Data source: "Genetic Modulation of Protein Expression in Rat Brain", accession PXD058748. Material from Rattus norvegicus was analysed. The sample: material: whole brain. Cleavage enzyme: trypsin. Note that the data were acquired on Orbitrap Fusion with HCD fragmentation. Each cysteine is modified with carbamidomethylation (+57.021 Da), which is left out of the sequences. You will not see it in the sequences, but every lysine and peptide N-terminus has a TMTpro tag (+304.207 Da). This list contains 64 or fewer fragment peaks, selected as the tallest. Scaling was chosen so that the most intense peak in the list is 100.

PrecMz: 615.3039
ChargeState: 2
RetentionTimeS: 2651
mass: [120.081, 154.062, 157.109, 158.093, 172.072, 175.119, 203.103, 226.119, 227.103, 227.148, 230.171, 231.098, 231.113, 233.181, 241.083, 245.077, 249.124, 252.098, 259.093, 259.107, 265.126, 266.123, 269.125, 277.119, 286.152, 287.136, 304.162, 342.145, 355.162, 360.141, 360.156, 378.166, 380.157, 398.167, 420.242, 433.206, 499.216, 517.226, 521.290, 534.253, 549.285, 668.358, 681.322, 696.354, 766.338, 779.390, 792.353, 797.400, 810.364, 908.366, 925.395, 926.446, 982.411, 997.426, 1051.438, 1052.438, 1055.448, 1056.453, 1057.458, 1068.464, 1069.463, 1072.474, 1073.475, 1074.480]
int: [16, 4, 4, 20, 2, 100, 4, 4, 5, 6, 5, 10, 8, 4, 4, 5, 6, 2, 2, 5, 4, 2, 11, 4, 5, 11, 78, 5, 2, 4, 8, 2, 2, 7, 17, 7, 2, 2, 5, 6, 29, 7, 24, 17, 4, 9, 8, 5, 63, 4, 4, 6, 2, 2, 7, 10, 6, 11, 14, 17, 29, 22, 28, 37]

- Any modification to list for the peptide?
  Modifications to report: none.

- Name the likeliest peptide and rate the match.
  1) DEFTEER [firm, 99%]

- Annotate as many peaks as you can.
  imm F at 120.08 | y1-H2O at 157.11 | y1-NH3 at 158.09 | y1 at 175.12 | internal TE-CO at 203.10 | internal TE at 231.10 | internal FT-H2O at 231.11 | internal EE-H2O at 241.08 | internal FT at 249.12 | internal EE at 259.09 | internal EF-H2O at 259.11 | internal EF at 277.12 | y2-H2O at 286.15 | y2-NH3 at 287.14 | y2 at 304.16 | internal TEE at 360.14 | internal EFT-H2O at 360.16 | internal EFT at 378.17 | b1 at 420.24 | y3 at 433.21 | y4-NH3 at 517.23 | a2 at 521.29 | y4 at 534.25 | b2 at 549.29 | a3 at 668.36 | y5 at 681.32 | b3 at 696.35 | b4-H2O at 779.39 | y6-H2O at 792.35 | b4 at 797.40 | y6 at 810.36 | b5 at 926.45

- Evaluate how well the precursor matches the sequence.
  Using the theoretical m/z of 615.3021, one obtains an error of +2.9 ppm.

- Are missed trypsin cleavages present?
  It has none.

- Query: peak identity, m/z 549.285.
  m/z 549.285: b2, the first 2 residues (DE), charge 1+.

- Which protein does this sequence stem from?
  Succinate dehydrogenase [ubiquinone] iron-sulfur subunit, mitochondrial (Sdhb, P21913), residues 226 to 232; it is shared, with other genes numbering 1.